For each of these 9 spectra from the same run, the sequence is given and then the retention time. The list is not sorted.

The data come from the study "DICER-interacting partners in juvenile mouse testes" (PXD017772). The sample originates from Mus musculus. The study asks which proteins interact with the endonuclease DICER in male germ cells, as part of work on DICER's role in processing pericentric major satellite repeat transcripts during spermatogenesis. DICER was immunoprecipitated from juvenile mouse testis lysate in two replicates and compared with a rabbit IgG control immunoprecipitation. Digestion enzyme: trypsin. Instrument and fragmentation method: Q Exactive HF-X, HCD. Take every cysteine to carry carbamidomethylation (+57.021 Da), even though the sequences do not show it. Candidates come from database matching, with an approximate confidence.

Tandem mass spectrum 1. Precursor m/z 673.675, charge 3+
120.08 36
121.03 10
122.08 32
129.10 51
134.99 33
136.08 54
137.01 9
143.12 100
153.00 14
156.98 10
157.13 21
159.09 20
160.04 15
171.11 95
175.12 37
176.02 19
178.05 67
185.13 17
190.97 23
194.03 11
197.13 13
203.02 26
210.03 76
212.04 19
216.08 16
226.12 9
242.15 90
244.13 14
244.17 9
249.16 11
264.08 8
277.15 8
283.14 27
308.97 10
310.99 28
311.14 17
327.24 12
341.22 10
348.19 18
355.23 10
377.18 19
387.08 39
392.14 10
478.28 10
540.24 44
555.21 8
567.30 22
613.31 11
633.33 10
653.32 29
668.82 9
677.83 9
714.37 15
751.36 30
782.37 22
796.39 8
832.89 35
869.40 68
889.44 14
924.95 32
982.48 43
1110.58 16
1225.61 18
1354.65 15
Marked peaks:
y1 +R: 175.12
y3 +SD: 377.18
y4 +Y: 540.24
y5 +I: 653.32
y6 +E: 782.37
y7 +S: 869.40
y8 +L: 982.48
y9 +K: 1110.58
y10 +D: 1225.61
y10^2: 613.31
y11 +E: 1354.65
y11^2: 677.83
y12^2 +F: 751.36
y13^2 +Y: 832.89
y14^2 +L: 889.44
y15^2 +A: 924.95
b2 +AV: 171.11
b3 +A: 242.15
b4 +L: 355.23
y11-18^2: 668.82
b10-17^2: 567.30
a2: 143.12
a4: 327.24
internal-AL-28: 157.13
internal-AL: 185.13
internal-DK: 244.13
internal-YF-28: 283.14
internal-YF: 311.14
internal-ALY: 348.19
internal-FED: 392.14
internal-YFED: 555.21
Imm-F: 120.08
Imm-Y: 136.08
Top candidate: AVALYFEDKLSEIYSDR 0.99
Elution time: 27.2 minutes

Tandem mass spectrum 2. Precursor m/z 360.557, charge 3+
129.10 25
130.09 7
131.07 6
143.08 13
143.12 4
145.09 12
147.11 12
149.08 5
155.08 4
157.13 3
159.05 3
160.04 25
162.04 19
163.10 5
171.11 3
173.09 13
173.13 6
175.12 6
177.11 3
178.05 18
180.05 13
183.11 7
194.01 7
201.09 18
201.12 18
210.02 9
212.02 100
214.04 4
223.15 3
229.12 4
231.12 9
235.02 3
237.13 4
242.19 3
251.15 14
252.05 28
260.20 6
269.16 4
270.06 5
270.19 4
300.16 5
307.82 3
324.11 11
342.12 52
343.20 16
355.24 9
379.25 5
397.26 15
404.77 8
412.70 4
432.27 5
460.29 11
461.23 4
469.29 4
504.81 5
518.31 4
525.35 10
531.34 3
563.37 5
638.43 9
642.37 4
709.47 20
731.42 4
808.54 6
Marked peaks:
y1 +K: 147.11
y2 +L: 260.20
y3 +H: 397.26
y4 +K: 525.35
y5 +L: 638.43
y6 +A: 709.47
y6^2: 355.24
y7 +V: 808.54
y7^2: 404.77
y8^2 +E: 469.29
y9^2 +A: 504.81
b2 +AA: 143.08
y1-18: 129.10
y1-17: 130.09
y2-18: 242.19
y3-18: 379.25
y8-18^2: 460.29
Top candidate: AAEVALKHLK 0.99
Elution time: 9.6 minutes

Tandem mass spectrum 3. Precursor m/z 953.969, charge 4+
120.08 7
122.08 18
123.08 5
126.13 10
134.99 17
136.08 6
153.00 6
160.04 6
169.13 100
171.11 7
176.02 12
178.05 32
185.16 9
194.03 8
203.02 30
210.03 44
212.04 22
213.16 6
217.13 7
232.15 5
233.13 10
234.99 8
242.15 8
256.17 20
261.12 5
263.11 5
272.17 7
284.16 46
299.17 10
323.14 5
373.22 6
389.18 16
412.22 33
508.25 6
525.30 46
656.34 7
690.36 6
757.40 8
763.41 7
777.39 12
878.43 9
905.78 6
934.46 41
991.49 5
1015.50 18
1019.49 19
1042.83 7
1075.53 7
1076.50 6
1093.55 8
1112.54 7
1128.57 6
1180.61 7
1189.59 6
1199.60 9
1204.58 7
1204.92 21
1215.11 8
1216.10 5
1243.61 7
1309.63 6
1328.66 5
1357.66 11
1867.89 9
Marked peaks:
y2 +PR: 272.17
y3 +T: 373.22
y6 +NIY: 763.41
y7 +D: 878.43
y8 +H: 1015.50
y8^2: 508.25
y9 +I: 1128.57
y10 +A: 1199.60
y11 +E: 1328.66
y15: 1867.89
y15^2: 934.46
y17^2 +GL: 1019.49
y20^2 +PFF: 1215.11
y21^2 +G: 1243.61
y23^2 +PM: 1357.66
b3 +(ac)-AGL: 284.16
b4 +Q: 412.22
b5 +L: 525.30
b6 +M: 656.34
b7 +T: 757.40
b13-18: 1309.63
a3: 256.17
internal-GL: 171.11
internal-LQ: 242.15
internal-GLQ: 299.17
Imm-F: 120.08
Imm-Y: 136.08
Top candidate: (ac)-AGLQLMTPASSPMGPFFGLPWQQEAIHDNIYTPR 0.99
Elution time: 36.0 minutes

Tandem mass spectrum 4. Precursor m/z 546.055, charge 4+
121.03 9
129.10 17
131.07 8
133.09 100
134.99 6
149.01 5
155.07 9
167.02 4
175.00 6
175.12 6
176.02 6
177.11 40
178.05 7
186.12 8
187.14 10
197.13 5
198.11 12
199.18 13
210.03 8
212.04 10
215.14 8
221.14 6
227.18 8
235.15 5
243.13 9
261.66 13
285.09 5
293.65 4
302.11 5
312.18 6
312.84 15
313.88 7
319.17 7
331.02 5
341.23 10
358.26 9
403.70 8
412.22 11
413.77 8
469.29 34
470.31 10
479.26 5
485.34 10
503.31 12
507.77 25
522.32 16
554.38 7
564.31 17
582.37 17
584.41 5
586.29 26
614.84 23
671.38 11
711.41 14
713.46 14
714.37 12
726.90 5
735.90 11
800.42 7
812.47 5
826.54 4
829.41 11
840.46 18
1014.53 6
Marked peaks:
y1 +R: 175.12
y5: 586.29
y5^2: 293.65
y7 +DK: 829.41
y8^2 +K: 479.26
y9 +G: 1014.53
y9^2: 507.77
y10^2 +L: 564.31
y11^2 +T: 614.84
y12^2 +L: 671.38
y13^2 +E: 735.90
y14^2 +E: 800.42
b3 +RAL: 341.23
b4 +Q: 469.29
b4^2: 235.15
b5 +L: 582.37
b6 +E: 711.41
b7 +E: 840.46
y13-18^2: 726.90
b7-17^2: 412.22
a5: 554.38
Top candidate: RALQLEELTLGKDKPENAR 0.99
Elution time: 17.6 minutes

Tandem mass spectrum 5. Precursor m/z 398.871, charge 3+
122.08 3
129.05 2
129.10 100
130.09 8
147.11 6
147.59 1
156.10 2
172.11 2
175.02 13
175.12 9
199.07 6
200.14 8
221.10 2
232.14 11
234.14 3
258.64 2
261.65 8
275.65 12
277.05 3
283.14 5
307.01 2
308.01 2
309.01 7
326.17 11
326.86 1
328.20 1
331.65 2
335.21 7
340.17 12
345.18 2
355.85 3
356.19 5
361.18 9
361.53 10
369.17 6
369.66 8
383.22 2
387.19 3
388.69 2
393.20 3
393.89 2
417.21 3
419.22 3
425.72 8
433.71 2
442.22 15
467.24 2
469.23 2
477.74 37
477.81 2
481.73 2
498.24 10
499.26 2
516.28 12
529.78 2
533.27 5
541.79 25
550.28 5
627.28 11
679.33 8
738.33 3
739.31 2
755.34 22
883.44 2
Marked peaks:
y1 +K: 147.11
y2 +S: 234.14
y4 +GQ: 419.22
y5 +P: 516.28
y5^2: 258.64
y7^2 +QE: 387.19
b2^2 +HR: 147.59
b4 +QQ: 550.28
b4^2: 275.65
b5 +E: 679.33
b5^2: 340.17
b6^2 +P: 388.69
b7^2 +G: 417.21
y1-18: 129.10
y1-17: 130.09
y3-17: 345.18
y5-17: 499.26
y8-18^2: 442.22
b5-17^2: 331.65
prec-17^3: 393.20
internal-PGQ: 283.14
Top candidate: HRQQEPGQSK 0.99
Elution time: 5.4 minutes

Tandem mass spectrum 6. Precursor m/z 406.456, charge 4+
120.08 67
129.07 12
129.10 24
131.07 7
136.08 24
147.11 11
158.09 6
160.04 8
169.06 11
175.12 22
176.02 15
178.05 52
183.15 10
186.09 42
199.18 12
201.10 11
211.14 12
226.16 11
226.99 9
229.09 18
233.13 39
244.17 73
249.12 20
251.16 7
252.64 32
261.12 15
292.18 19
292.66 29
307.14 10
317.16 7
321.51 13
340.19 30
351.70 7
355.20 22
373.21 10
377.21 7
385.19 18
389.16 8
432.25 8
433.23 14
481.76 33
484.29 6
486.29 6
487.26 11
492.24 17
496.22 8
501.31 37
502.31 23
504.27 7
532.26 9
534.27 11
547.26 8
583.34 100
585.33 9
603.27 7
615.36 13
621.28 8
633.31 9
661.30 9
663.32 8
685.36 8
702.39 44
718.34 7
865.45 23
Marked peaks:
y1 +R: 175.12
y4 +PTK: 501.31
y4^2: 251.16
y5 +N: 615.36
y6 +S: 702.39
y6^2: 351.70
y7 +Y: 865.45
y7^2: 433.23
y8^2 +P: 481.76
y8^3: 321.51
b3 +GGN: 229.09
b4 +R: 385.19
b5 +F: 532.26
b6 +E: 661.30
y1-17: 158.09
y4-17: 484.29
y6-17: 685.36
a3: 201.10
a5: 504.27
a6: 633.31
internal-NRFE: 547.26
Imm-F: 120.08
Imm-Y: 136.08
Top candidate: GGNRFEPYSNPTKR 0.99
Elution time: 10.6 minutes

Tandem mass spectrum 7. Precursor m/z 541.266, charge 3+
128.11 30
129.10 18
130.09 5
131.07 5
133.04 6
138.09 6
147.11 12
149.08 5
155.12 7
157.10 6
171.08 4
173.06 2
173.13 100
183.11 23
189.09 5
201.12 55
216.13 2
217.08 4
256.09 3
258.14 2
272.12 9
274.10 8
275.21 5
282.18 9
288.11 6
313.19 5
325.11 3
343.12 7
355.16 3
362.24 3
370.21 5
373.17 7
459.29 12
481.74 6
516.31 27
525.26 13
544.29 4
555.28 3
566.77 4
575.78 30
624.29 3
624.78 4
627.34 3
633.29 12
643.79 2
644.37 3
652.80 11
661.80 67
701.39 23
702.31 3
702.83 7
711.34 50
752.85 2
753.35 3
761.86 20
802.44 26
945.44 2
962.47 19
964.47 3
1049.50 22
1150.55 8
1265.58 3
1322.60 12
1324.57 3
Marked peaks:
y1 +K: 147.11
y2 +K: 275.21
y3 +S: 362.24
y4 +P: 459.29
y5 +G: 516.31
y6 +Q: 644.37
y7 +G: 701.39
y8 +T: 802.44
y9 +C: 962.47
y9^2: 481.74
y10 +S: 1049.50
y10^2: 525.26
y11 +T: 1150.55
y11^2: 575.78
y12 +D: 1265.58
y12^2: 633.29
y13 +G: 1322.60
y13^2: 661.80
y14^2 +V: 711.34
y15^2 +T: 761.86
b2 +VT: 201.12
y1-18: 129.10
y1-17: 130.09
y6-17: 627.34
y11-18^2: 566.77
y12-18^2: 624.29
y12-17^2: 624.78
y13-18^2: 652.80
y14-17^2: 702.83
y15-18^2: 752.85
y15-17^2: 753.35
b2-18: 183.11
b3-18: 282.18
a2: 173.13
internal-VG: 157.10
internal-TS-18: 171.08
internal-GD: 173.06
internal-TS: 189.09
internal-SK: 216.13
internal-DT: 217.08
internal-GDT-18: 256.09
internal-TVG: 258.14
internal-VGD: 272.12
internal-GDT: 274.10
internal-PSK: 313.19
internal-GPSK: 370.21
internal-TVGD: 373.17
Imm-C(cam): 133.04
Top candidate: VTVGDTSCTGQGPSKK 0.99
Elution time: 7.6 minutes

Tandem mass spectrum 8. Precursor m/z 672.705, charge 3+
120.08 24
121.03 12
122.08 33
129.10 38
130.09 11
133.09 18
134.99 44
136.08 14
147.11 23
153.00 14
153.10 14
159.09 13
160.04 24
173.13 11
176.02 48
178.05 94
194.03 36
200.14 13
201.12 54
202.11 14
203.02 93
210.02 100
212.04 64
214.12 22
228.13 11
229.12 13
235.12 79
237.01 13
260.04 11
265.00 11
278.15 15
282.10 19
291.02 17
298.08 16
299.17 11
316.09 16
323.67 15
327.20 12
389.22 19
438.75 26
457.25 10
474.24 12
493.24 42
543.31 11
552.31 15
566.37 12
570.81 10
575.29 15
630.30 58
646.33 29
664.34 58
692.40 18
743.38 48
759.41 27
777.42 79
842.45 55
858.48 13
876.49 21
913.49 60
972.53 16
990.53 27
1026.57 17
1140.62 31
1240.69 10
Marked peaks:
y1 +K: 147.11
y2 +M: 278.15
y4 +SQ: 493.24
y5 +H: 630.30
y6 +L: 743.38
y7 +V: 842.45
y8 +A: 913.49
y8^2: 457.25
y9 +L: 1026.57
y10 +N: 1140.62
y10^2: 570.81
b2 +HP: 235.12
b7: 664.34
b8 +L: 777.42
b8^2: 389.22
b9 +V: 876.49
b9^2: 438.75
b10 +N: 990.53
b11^2 +L: 552.31
y1-18: 129.10
y1-17: 130.09
b4-18^2: 202.11
b5-18: 474.24
b6-18: 575.29
b7-18: 646.33
b7-18^2: 323.67
b8-18: 759.41
b9-18: 858.48
b10-18: 972.53
b11-18^2: 543.31
internal-NL-28: 200.14
internal-VN: 214.12
internal-NL: 228.13
internal-NLA: 299.17
internal-LVN: 327.20
Top candidate: HPSVATALVNLAVLHSQMK 0.99
Elution time: 25.1 minutes

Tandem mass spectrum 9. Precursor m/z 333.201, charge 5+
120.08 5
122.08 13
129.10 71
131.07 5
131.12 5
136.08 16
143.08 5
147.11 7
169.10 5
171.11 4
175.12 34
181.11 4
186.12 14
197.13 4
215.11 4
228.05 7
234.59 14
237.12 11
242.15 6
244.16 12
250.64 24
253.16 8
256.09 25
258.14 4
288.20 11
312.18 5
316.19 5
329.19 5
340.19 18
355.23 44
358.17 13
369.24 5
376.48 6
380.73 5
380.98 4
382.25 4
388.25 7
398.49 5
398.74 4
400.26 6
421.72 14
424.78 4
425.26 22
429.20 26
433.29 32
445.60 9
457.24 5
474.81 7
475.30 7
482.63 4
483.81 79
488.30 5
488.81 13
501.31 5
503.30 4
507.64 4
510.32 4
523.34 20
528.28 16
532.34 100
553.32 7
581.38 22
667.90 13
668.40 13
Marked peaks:
y1 +R: 175.12
y2 +L: 288.20
y5 +PPV: 581.38
y6^2 +R: 369.24
y7^2 +K: 433.29
y8^2 +T: 483.81
y9^2 +P: 532.34
y9^3: 355.23
y10^3 +V: 388.25
y12^2 +GD: 667.90
y12^3: 445.60
y13^3 +K: 488.30
b2 +AA: 143.08
y7-17^2: 424.78
y8-18^2: 474.81
y8-17^2: 475.30
y9-18^2: 523.34
internal-GK: 186.12
internal-VP: 197.13
internal-GKGD: 358.17
y12^2 13C: 668.40
Top candidate: AAGKGDVPTKRPPVLR 0.99
Elution time: 9.3 minutes